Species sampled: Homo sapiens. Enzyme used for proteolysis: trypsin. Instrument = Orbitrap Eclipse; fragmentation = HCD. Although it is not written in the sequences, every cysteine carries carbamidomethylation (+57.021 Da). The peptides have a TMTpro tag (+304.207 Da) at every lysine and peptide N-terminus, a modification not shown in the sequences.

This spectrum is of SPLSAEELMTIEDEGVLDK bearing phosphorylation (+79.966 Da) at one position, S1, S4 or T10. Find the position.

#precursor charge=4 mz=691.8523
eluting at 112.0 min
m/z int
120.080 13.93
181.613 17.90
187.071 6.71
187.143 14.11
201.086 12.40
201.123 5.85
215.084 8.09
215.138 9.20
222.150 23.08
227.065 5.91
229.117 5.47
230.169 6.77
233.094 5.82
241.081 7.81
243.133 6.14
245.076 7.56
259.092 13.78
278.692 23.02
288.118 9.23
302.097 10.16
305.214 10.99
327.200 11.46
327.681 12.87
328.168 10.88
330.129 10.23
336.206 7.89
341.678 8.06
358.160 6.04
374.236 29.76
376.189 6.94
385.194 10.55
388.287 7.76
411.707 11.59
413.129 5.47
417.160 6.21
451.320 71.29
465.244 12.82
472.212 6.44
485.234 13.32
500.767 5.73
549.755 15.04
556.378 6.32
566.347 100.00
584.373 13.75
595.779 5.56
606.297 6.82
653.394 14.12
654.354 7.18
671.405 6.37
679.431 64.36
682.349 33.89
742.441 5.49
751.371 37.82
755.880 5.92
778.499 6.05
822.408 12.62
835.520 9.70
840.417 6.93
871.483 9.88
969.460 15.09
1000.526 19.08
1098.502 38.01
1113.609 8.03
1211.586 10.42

The modification lies on S1, hence S(+79.97)PLSAEELMTIEDEGVLDK. When tested against b1 at 472.212 and b3 at 682.349, the placement at S1 holds and the placement at S4 does not. Agreement with b3 at 682.349, b6 at 969.460 and b7 at 1098.502 is found for S1 but not for T10.

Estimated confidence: secure, 99%
Ions assigned: 451.320 -> y1, 566.347 -> y2, 679.431 -> y3, 778.499 -> y4, 835.520 -> y5, 472.212 -> b1, 682.349 -> b3, 840.417 -> b5, 969.460 -> b6, 1098.502 -> b7, 1211.586 -> b8, 584.373 -> b3-H3PO4, 671.405 -> b4-H3PO4, 751.371 -> b4-H2O, 742.441 -> b5-H3PO4, 822.408 -> b5-H2O, 871.483 -> b6-H3PO4, 1000.526 -> b7-H3PO4, 1113.609 -> b8-H3PO4, 654.354 -> a3, 187.071 -> internal-EG, 187.143 -> internal-TI-CO, 201.086 -> internal-AE, 201.123 -> internal-LS, 215.084 -> internal-MT-H2O, 215.138 -> internal-TI, 227.065 -> internal-ED-H2O, 229.117 -> internal-LD, 233.094 -> internal-MT, 241.081 -> internal-EE-H2O, 243.133 -> internal-EL, 245.076 -> internal-ED, 259.092 -> internal-EE, 288.118 -> internal-SAE, 302.097 -> internal-DEG, 330.129 -> internal-AEE, 358.160 -> internal-IED, 417.160 -> internal-SAEE, 305.214 -> cleaved tag